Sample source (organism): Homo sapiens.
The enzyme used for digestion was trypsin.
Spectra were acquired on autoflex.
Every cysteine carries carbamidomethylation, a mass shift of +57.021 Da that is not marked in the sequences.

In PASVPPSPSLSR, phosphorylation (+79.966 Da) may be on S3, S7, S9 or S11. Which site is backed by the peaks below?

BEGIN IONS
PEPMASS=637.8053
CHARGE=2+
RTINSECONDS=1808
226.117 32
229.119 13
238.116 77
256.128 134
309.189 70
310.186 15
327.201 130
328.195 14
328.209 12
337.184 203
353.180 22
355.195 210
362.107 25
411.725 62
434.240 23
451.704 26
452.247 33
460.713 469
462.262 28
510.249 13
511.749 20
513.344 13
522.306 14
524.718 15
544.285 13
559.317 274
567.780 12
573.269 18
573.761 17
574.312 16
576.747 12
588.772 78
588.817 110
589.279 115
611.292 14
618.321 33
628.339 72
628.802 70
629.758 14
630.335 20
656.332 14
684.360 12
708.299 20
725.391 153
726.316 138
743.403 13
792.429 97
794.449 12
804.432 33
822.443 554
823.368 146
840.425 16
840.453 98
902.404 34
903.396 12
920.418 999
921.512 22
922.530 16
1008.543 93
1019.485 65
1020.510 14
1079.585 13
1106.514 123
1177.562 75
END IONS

For y4 at 462.262 and y5 at 559.317, S7 gives a match and placement on S9 gives none. The signal assigned to b4 at 355.195, y8^2 at 460.713 and y8 at 920.418 is compatible with S7 and not with S3. For y4 at 462.262 and y5 at 559.317, S7 gives a match and placement on S11 gives none. So it is S7: PASVPPS[Phospho]PSLSR.

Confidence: 0.99
Interpreted peaks: b3-18 = 238.116 | b3 = 256.128 | a4 = 327.201 | b4-18 = 337.184 | b4 = 355.195 | PPS[Phospho] internal = 362.107 | y8-98^2 = 411.725 | b5-18 = 434.240 | y8-18^2 = 451.704 | b5 = 452.247 | y8^2 = 460.713 | y4 = 462.262 | y9^2 = 510.249 | y5 = 559.317 | p-98^2 = 588.817 | y11^2 = 589.279 | b7-98 = 618.321 | y6-98 = 628.339 | p-18^2 = 628.802 | y6-18 = 708.299 | y7-98 = 725.391 | y6 = 726.316 | y8-98 = 822.443 | y7 = 823.368 | y8-18 = 902.404 | y8-17 = 903.396 | y8 = 920.418 | y9-98 = 921.512 | y10-98 = 1008.543 | y9 = 1019.485 | y11-98 = 1079.585 | y10 = 1106.514 | y11 = 1177.562